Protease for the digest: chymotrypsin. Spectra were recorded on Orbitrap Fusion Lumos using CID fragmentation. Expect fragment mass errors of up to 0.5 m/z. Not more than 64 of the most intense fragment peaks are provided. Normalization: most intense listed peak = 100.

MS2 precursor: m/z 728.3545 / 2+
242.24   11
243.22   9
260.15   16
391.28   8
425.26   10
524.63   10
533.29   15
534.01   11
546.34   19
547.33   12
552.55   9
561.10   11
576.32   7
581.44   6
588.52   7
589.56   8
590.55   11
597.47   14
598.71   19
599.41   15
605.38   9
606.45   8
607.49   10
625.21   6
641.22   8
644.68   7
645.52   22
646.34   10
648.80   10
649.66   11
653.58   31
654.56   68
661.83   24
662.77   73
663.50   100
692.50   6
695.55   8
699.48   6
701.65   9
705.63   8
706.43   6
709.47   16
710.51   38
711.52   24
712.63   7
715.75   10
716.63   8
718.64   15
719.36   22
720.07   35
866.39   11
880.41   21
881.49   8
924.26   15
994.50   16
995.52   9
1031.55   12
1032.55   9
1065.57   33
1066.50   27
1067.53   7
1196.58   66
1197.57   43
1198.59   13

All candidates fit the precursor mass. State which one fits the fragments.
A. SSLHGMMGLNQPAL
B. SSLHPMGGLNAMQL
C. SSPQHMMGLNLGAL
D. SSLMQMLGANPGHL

B, SSLHPMGGLNAMQL.

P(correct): 99%
Assignments:
391.28	y3
576.32	y5
1031.55	y10
641.22	y12++
425.26	b4
710.51	b7
880.41	b9
994.50	b10
1065.57	b11
533.29	b11++
1196.58	b12
662.77	b13++
242.24	y2-H2O
625.21	a6
260.15	y2 or a3
719.36	parent-H2O++
881.49	b9 13C
995.52	b10 13C
1032.55	y10 13C
1066.50	b11 13C
1197.57	b12 13C